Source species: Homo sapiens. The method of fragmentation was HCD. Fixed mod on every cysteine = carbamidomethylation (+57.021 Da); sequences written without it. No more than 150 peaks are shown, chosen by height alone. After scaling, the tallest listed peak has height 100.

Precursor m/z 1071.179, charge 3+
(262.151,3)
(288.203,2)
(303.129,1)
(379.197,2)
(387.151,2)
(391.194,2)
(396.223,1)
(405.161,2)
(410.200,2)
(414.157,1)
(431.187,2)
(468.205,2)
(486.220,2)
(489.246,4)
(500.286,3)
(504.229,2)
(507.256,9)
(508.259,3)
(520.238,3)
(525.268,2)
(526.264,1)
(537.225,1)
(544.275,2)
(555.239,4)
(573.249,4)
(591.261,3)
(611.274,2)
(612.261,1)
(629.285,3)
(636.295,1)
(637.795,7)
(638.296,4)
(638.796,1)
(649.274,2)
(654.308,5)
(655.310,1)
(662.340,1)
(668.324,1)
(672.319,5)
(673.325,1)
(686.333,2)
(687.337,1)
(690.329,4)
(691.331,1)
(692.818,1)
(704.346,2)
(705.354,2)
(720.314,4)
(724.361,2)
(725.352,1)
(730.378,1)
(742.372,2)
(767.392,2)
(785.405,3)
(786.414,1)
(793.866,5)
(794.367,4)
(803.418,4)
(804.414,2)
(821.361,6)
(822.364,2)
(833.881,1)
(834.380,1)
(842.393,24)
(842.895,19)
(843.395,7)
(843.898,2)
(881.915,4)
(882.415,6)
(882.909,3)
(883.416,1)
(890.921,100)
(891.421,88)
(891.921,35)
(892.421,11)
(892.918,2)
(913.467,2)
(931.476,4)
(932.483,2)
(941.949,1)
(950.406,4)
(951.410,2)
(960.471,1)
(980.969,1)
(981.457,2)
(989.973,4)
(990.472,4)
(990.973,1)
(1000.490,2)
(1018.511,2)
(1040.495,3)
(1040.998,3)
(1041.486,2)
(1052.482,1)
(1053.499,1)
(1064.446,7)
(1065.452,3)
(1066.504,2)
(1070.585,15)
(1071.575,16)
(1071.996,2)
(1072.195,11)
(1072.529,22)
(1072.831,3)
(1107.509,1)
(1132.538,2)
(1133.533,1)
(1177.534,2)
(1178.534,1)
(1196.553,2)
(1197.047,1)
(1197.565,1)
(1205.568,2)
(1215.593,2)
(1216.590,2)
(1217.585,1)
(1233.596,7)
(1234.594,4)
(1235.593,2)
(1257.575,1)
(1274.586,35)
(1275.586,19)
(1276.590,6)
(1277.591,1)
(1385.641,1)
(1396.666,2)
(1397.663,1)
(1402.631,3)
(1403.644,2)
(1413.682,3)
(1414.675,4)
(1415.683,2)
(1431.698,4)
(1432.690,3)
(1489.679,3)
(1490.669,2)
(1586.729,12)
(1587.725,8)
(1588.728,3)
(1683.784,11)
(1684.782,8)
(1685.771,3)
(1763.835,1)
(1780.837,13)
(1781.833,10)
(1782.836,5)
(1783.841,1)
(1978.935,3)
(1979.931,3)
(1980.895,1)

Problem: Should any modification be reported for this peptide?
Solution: No modification to report.

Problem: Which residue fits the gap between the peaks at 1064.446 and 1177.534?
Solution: The two peaks differ by 113.088; this matches leucine or isoleucine (L/I), residue mass 113.084.

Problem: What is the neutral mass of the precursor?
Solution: 3210.515 Da. Working: subtract the proton mass 1.00728 from the m/z, then multiply by 3.

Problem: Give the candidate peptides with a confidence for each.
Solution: VSSTESVIQSNTPTPPPSQPLNETAEEESR (99%)

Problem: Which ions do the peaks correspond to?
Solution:
890.921: y16++
891.421: y16++ iso1
891.921: y16++ iso2
1274.586: y11
842.393: y15++
842.895: y15++ iso1
1275.586: y11 iso1
1780.837: y16
1586.729: y14
892.421: y16++ iso3
1683.784: y15
1781.833: y16 iso1
507.256: int. PPPSQ
1587.725: y14 iso1
1684.782: y15 iso1
1064.446: y9
843.395: y15++ iso2
637.795: y11++
1233.596: b12
821.361: y7
882.415: y16-NH3++
1276.590: y11 iso2
672.319: b7-H2O
793.866: y14++
1782.836: y16 iso2
690.329: b7
990.472: y18++ iso1
1234.594: b12 iso1
931.476: b9
1431.698: b14
573.249: b6-H2O
950.406: y8
1414.675: b14-NH3
638.296: y11++ iso1
881.915: y16-H2O++
989.973: y18++
794.367: y14++ iso1
803.418: b8
720.314: y6
1413.682: b14-H2O
262.151: y2
785.405: b8-H2O
520.238: y4
1685.771: y15 iso2
629.285: y11-NH3++
882.909: y16-NH3++ iso1
591.261: b6
1588.728: y14 iso2
1978.935: y18
508.259: int. PPPSQ iso1
1489.679: y13
1065.452: y9 iso1
1979.931: y18 iso1
1402.631: y12
1040.495: y19++
1040.998: y19++ iso1
1432.690: b14 iso1
1132.538: b11
1215.593: b12-H2O
1216.590: b12-H2O iso1
649.274: y5
486.220: b5-H2O
1403.644: y12 iso1
1018.511: b10
1177.534: y10
504.229: b5
391.194: y3
431.187: int. QSNT
1490.669: y13 iso1
822.364: y7 iso1
913.467: b9-H2O
843.898: y15++ iso3
981.457: y18-NH3++
405.161: int. SSTE
951.410: y8 iso1
932.483: b9 iso1
379.197: int. PPPS
1235.593: b12 iso2
1415.683: b14-NH3 iso1
1000.490: b10-H2O
990.973: y18++ iso2
638.796: y11++ iso2
303.129: int. SNT
673.325: b7-H2O iso1
692.818: y12-H2O++
980.969: y18-H2O++
1178.534: y10 iso1
691.331: b7 iso1
883.416: y16-NH3++ iso2
1133.533: b11 iso1
833.881: y15-NH3++
1783.841: y16 iso3
786.414: b8-H2O iso1
834.380: y15-NH3++ iso1
1277.591: y11 iso3
662.340: a7
1217.585: b12-H2O iso2

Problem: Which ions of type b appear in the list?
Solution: b5, b6, b7, b8, b9, b10, b11, b12 and b14.